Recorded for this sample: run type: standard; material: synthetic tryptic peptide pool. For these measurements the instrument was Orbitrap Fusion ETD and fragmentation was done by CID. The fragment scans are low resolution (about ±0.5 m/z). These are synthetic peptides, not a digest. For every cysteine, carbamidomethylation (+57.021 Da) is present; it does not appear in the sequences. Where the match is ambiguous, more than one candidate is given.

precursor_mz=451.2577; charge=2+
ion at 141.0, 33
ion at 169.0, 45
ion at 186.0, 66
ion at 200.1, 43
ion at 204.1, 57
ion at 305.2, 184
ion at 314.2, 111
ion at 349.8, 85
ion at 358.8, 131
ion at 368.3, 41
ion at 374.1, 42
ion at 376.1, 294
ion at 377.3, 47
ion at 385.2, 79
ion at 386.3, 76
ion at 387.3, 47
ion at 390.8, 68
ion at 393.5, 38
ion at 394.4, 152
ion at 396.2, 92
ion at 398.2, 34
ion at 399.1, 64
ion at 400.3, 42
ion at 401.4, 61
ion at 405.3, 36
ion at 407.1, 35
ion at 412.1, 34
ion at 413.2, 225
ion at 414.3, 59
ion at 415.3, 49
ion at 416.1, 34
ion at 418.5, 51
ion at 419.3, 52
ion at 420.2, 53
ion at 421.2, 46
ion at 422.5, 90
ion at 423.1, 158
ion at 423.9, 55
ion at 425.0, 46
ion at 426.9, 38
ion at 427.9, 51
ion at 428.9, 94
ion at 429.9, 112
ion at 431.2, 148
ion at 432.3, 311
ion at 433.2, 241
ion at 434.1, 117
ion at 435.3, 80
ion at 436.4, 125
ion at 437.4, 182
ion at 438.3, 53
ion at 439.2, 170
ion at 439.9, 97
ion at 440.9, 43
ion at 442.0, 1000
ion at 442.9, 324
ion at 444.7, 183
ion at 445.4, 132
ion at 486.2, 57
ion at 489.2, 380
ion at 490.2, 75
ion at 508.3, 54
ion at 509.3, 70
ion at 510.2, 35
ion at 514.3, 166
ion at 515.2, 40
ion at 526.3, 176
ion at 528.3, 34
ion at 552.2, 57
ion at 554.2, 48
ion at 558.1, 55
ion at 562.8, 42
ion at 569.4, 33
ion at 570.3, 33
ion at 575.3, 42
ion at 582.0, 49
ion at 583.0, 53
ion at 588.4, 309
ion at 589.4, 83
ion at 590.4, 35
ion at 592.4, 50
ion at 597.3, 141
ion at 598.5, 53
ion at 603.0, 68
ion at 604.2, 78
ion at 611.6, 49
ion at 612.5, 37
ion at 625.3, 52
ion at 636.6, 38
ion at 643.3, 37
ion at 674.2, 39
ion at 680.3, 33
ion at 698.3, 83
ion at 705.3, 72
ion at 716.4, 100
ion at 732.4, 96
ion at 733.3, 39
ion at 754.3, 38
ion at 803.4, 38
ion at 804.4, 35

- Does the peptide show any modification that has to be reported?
  None.

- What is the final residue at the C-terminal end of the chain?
  Lysine, K.

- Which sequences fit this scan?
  {"GGAQVLATGK": "secure, 99%"}

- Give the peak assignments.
  * 442.0 = prec-18^2+
* 489.2 = y5
* 588.4 = y6
* 376.1 = y4
* 413.2 = b5
* 305.2 = y3
* 526.3 = b6
* 394.4 = y8^2+
* 597.3 = b7
* 358.8 = y7^2+
* 314.2 = b4
* 716.4 = y7
* 396.2 = b5-17
* 698.3 = b8
* 589.4 = y6 M+1
* 490.2 = y5 M+1
* 509.3 = b6-17
* 186.0 = b3
* 414.3 = b5 M+1
* 204.1 = y2
* 508.3 = b6-18
* 377.3 = y4 M+1
* 570.3 = y6-18
* 680.3 = b8-18

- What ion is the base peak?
  The peak at m/z 442.0 is assigned to prec-18^2+, which represents the whole peptide after loss of water.